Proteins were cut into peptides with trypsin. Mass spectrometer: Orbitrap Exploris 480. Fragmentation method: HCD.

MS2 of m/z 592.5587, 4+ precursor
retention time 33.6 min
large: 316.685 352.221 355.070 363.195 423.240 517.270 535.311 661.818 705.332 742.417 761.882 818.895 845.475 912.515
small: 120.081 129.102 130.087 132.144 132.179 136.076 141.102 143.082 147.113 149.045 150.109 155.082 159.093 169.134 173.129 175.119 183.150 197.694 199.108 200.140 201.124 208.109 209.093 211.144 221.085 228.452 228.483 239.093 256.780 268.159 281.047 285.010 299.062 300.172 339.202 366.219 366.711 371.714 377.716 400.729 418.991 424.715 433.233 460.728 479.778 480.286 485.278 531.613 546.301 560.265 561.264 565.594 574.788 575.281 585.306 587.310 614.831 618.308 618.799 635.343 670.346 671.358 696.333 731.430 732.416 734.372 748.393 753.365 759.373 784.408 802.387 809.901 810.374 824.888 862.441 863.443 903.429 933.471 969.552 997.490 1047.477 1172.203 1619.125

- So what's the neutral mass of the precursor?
  It comes to 2366.206 Da, via (m/z − 1.00728) × 4.

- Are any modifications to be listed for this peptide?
  Modifications to report: none.

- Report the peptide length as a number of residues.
  The peptide is 22 residues long.

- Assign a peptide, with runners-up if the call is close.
  LHRGAPVNISSSDLTGRQDTSR
Estimated confidence: very strong, 99%
Next best: none

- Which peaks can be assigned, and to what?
  IS-CO internal at 173.129, y(1) at 175.119, IS internal at 201.124, b(5)++ at 268.159, b(6)++ at 316.685, y(3) at 363.195, b(7)++ at 366.219, b(8)++ at 423.240, y(8)++ at 460.728, b(9)++ at 479.778, y(9)++ at 517.270, b(5) at 535.311, y(10)++ at 574.788, y(11)++ at 618.308, y(12)++ at 661.818, y(13)-H2O++ at 696.333, y(13)++ at 705.332, b(7) at 731.430, y(14)-NH3++ at 753.365, y(14)++ at 761.882, y(7)-NH3 at 802.387, y(15)-H2O++ at 809.901, y(15)-NH3++ at 810.374, y(15)++ at 818.895, b(8) at 845.475, y(8)-NH3 at 903.429

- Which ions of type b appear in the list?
  b5, b6, b7, b8 and b9.

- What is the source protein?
  Casein kinase I isoform delta (CSNK1D, P48730), residues 373 to 394.

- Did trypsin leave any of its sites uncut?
  Cleavage was missed after R3 and R17, for a total of 2.

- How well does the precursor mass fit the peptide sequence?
  A theoretical m/z of 592.5585 puts the error at +0.3 ppm.